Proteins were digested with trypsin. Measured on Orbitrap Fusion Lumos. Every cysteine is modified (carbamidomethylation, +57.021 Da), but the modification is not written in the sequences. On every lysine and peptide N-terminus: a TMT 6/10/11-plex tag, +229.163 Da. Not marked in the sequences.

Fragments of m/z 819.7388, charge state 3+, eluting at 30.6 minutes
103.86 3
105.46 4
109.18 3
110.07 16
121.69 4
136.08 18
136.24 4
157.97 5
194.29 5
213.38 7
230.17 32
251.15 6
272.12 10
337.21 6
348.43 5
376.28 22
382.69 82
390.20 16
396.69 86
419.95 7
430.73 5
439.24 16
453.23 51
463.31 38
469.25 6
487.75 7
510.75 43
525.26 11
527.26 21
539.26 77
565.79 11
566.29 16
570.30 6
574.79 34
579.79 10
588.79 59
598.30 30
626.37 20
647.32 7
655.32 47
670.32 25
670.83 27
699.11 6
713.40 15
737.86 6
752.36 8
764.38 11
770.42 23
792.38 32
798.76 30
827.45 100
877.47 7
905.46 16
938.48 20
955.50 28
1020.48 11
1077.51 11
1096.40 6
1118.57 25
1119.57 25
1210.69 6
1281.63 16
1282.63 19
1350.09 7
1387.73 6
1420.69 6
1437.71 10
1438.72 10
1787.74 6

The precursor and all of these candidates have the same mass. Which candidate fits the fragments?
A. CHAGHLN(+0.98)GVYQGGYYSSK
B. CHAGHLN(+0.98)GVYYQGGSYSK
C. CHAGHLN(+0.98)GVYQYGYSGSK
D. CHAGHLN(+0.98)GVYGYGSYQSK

Selected: B, CHAGHLN(+0.98)GVYYQGGSYSK. Matched b and y ions stand at 20 for A, 23 for B, 21 for C and 19 for D.

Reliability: 0.99
Fragment assignments: immonium H = 110.07; immonium Y = 136.08; whole tag = 230.17; internal-HL = 251.15; internal-N(+0.98)GV = 272.12; y1 = 376.28; b1 = 390.20; b5++ = 396.69; b6++ = 453.23; y2 = 463.31; y7-H2O++ = 469.25; b7++ = 510.75; b2 = 527.26; b8++ = 539.26; a3 = 570.30; b9-H2O++ = 579.79; b9++ = 588.79; b3 = 598.30; y3 = 626.37; b4 = 655.32; b10++ = 670.32; b10++ iso1 = 670.83; y4 = 713.40; a5 = 764.38; y5 = 770.42; b5 = 792.38; y6 = 827.45; a6 = 877.47; b6 = 905.46; y7-NH3 = 938.48; y7 = 955.50; b7 = 1020.48; b8 = 1077.51; y8 = 1118.57; y8 iso1 = 1119.57; y9 = 1281.63; y9 iso1 = 1282.63; y11-NH3 = 1420.69